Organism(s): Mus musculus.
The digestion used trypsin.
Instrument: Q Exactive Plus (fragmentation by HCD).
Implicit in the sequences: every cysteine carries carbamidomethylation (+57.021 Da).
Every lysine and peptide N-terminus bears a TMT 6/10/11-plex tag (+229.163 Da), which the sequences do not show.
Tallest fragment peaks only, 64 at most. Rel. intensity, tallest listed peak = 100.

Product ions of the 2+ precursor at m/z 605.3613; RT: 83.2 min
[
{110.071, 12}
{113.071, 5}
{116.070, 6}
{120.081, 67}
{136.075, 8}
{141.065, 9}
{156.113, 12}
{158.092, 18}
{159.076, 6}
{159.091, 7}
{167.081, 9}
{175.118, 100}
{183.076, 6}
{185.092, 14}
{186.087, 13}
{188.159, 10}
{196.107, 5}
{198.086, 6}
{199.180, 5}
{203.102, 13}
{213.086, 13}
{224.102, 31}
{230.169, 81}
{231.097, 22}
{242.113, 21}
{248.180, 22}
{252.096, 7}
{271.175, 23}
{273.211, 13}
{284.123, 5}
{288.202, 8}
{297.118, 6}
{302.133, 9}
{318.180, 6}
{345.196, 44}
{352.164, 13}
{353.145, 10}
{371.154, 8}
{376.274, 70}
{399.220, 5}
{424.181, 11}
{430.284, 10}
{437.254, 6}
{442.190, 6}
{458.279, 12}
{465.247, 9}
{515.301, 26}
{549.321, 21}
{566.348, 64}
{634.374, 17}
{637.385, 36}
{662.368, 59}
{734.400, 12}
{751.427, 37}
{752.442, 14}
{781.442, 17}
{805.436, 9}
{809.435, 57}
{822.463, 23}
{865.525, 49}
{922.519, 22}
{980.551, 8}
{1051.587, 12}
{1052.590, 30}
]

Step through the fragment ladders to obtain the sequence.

A neutral mass of 1208.708 Da follows from the precursor at m/z 605.3613 with charge 2+.

y series, read from the C-terminus, beginning at water plus a proton (19.018):
y1 175.118: +156.100 = R
y2 288.202: +113.084 = L/I
y? 752.442: +464.240 = a stretch of undetermined residues
y? 865.525: +113.083 = L/I
Last y ion to whole peptide (MH+): 344.19 = D with the terminal +229.16

b series | from N-terminus | start H+ (1.007):
b1 345.196: +344.189 = D with the terminal +229.16
b2 458.279: +113.083 = L/I
b3 515.301: +57.022 = G
b4 662.368: +147.067 = F
b5 809.435: +147.067 = F
b6 922.519: +113.084 = L/I
Gap between the last b ion and the whole peptide (MH+, less water): 269.19 = maybe L/I + R; order not shown

matched_peptide = DIGFFIIR; calculated_mass = 1208.712 Da. These steps cannot tell L from I.

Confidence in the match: 99%
Assignments:
* 175.12 = y1+
* 288.20 = y2+
* 752.44 = y6+
* 865.53 = y7+
* 345.20 = b1+
* 458.28 = b2+
* 515.30 = b3+
* 662.37 = b4+
* 809.44 = b5+
* 922.52 = b6+
* 158.09 = y1-NH3+
* 271.18 = y2-NH3+
* 430.28 = a2+
* 634.37 = a4+
* 781.44 = a5+
* 318.18 = internal-IGF
* 352.16 = internal-GFF
* 465.25 = internal-IGFF
* 120.08 = Imm-F
* 230.17 = whole tag